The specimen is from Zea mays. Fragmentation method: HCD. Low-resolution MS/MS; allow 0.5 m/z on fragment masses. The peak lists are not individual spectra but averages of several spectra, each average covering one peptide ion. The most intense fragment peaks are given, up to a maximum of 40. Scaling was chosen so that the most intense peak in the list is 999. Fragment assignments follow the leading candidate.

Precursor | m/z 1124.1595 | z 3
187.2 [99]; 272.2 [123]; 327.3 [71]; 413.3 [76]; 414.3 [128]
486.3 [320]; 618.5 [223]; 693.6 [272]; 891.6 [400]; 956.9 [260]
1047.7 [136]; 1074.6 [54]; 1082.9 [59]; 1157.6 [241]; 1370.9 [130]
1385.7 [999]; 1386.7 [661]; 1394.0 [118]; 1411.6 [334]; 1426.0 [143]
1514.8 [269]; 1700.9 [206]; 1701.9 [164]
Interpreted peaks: 486.3 (b5); 618.5 (y5); 693.6 (y11++ or y17-H2O+++); 891.6 (y7); 956.9 (y24-H2O+++ or y24-NH3+++); 1082.9 (y18-H2O++); 1157.6 (y9); 1385.7 (y11); 1386.7 (y11 M+1); 1514.8 (y12); 1700.9 (y13); 1701.9 (y13 M+1)
First choice: DGDVVQADIM[Oxidation]QSNSGHWEPMHESWGSIWR
P(correct): 85%
Modifications: oxidation on M10
Elemental formula: C145H208N42O48S2
Matched intensity: 74%
Order not shown by the fragments: D1-V5, Q6-H16, P19-M20, H21-E22, S23-W24, G25-R29